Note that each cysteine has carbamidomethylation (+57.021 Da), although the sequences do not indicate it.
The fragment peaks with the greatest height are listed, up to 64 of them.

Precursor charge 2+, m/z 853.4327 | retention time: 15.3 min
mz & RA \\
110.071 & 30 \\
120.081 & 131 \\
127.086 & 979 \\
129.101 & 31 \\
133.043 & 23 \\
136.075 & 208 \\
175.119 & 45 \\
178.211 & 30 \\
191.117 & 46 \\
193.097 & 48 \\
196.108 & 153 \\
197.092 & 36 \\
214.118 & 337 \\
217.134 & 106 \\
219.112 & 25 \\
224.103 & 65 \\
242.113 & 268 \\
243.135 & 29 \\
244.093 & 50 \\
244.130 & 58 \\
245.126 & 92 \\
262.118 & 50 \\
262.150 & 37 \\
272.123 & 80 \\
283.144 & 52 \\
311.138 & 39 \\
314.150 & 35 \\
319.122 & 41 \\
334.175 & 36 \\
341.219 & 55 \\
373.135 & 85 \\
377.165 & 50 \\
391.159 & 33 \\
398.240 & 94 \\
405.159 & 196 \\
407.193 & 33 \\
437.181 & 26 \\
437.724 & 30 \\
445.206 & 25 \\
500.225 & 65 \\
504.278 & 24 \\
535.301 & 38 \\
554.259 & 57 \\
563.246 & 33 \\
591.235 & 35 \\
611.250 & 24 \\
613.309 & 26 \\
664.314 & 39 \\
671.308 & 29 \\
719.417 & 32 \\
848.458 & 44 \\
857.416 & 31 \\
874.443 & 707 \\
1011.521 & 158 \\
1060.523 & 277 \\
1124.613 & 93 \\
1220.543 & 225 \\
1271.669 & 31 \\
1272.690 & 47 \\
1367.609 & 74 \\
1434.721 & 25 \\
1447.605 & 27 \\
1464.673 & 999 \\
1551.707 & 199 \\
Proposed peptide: DGVYFLYEALHGPPK, 0.99
Mods: none | Calculated monoisotopic mass: 1704.8512 Da | Backbone bonds with an ion: 9 of 14 | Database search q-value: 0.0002 | Neutral mass: 1704.851 Da | Order not fixed by the main ion series: D1-V3, A9-L10, P13-K15
Ion assignments:
136.075  immonium Y
1011.521  y9
120.081  immonium F
398.240  y4
1124.613  y10
272.123  b3
244.130  a3
341.219  y3
848.458  y8
535.301  y5
719.417  y7
1271.669  y11
129.101  y1-H2O
110.071  immonium H
1434.721  y12

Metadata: Proteins were cut into peptides with trypsin. Note that the instrument was Orbitrap Fusion Lumos.